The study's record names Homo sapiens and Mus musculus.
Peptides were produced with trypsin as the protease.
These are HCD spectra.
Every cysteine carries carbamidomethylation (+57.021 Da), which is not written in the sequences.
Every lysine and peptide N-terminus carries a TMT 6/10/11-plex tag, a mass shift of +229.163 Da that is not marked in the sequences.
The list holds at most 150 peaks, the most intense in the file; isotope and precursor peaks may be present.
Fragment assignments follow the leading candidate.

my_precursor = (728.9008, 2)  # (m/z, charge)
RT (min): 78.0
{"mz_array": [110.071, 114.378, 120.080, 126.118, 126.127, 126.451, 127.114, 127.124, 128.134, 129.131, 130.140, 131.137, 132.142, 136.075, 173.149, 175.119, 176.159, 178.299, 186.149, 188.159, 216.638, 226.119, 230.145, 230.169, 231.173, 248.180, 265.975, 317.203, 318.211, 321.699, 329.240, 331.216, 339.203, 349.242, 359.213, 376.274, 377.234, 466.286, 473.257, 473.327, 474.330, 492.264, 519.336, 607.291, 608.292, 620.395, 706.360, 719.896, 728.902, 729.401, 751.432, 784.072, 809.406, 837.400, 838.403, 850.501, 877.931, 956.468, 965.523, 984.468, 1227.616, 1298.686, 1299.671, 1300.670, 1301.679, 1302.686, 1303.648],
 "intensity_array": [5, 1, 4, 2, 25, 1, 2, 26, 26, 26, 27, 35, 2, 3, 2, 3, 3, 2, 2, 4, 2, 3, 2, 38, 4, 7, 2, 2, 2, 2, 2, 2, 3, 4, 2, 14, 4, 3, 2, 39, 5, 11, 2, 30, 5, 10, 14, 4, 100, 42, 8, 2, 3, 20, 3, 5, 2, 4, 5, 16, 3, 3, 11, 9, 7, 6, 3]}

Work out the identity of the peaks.
120.080 is imm(F); 126.118 is reporter; 126.127 is reporter; 127.124 is reporter; 128.134 is reporter; 129.131 is reporter; 130.140 is reporter; 131.137 is reporter; 132.142 is reporter M+1; 230.169 is whole tag; 231.173 is whole tag M+1; 349.242 is a1; 376.274 is y1; 377.234 is b1; 473.327 is y2; 474.330 is y2 M+1; 492.264 is b2; 607.291 is b3; 608.292 is b3 M+1; 620.395 is y3; 706.360 is b4; 719.896 is p-18(2+); 751.432 is y4; 809.406 is a5; 837.400 is b5; 838.403 is b5 M+1; 850.501 is y5; 956.468 is a6; 965.523 is y6; 984.468 is b6

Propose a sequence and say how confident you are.
1. FDDVMFPK, firm, 99%

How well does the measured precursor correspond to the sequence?
We calculate m/z 728.8992, so the error is +2.2 ppm.

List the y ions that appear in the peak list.
y1, y2, y3, y4, y5 and y6.